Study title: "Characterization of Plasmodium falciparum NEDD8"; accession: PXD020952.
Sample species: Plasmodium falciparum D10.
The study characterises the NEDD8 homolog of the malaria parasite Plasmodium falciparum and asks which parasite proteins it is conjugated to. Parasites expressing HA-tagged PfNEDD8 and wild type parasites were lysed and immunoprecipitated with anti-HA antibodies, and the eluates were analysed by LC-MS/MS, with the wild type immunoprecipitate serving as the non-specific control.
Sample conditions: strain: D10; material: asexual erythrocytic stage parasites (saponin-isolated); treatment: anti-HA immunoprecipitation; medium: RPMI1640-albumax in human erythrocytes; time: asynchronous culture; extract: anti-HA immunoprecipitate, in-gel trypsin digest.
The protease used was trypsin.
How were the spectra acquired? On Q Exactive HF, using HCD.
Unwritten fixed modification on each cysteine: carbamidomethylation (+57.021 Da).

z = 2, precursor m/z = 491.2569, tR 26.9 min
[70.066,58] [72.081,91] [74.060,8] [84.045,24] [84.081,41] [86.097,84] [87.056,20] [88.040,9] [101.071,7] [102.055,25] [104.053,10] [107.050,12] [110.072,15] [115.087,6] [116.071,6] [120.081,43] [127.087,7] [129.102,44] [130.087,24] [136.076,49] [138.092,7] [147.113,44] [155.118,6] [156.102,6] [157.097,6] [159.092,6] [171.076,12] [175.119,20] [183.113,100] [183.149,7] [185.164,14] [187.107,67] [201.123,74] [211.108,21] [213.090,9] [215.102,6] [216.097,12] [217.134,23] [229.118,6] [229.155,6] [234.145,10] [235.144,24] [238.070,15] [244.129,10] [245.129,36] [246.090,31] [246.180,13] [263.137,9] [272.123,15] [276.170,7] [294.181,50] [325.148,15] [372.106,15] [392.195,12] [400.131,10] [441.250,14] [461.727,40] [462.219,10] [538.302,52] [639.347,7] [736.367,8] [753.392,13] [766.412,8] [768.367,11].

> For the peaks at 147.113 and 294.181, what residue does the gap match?
That is a gap of 147.068, so it matches phenylalanine (F) (residue mass 147.068).

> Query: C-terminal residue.
Lysine, K.

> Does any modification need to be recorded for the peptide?
No, there is none to report.

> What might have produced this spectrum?
#1 EVNTPFFK, probability 99%

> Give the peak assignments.
Imm-P: 70.066
Imm-V: 72.081
Imm-T: 74.060
Imm-E-H2O: 84.045
Imm-K-NH3: 84.081
Imm-N: 87.056
a1+: 102.055
Imm-F: 120.081
y1-H2O+: 129.102
y1-NH3+: 130.087
y1+: 147.113
a2+: 201.123
b2-H2O+: 211.108
b2+: 229.118
y2-H2O+: 276.170
y2+: 294.181
b3-H2O+: 325.148
PFF internal: 392.195
y3+: 441.250
y4+: 538.302
y5+: 639.347
y6-NH3+: 736.367
y6+: 753.392

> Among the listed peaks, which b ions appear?
b2.

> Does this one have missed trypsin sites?
None present.